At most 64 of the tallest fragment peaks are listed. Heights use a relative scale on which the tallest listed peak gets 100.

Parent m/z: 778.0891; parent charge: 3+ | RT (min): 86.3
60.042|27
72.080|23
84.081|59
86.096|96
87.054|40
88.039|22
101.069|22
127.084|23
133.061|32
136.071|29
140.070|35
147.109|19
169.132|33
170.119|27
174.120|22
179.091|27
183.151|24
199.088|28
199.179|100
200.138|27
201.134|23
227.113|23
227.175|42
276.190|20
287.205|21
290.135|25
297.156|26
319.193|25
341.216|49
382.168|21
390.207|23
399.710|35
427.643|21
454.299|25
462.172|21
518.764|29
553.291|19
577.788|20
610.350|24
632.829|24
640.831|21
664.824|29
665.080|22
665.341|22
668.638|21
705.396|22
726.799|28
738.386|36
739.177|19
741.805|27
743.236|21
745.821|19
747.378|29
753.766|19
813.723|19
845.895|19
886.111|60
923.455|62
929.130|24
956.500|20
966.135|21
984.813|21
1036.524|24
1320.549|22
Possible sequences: no reliable match
Neutral mass: 2331.245 Da

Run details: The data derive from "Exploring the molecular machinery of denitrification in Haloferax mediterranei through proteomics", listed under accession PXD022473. The sample originates from Haloferax mediterranei ATCC 33500. Experimental condition: strain: R-4 (ATCC 33500); material: membrane fraction (detergent micelles); genotype: wild type; treatment: anaerobic with 50 mM nitrate (denitrifying); time: 6 days anaerobic incubation; medium: 20% salt water with 0.5% yeast extract; extract: Triton X-100 solubilised membrane proteins; method: reversed-phase peptide LC, positive ESI QTOF, Auto MS/MS. The protease used was trypsin. Tandem mass spectra were obtained by CID.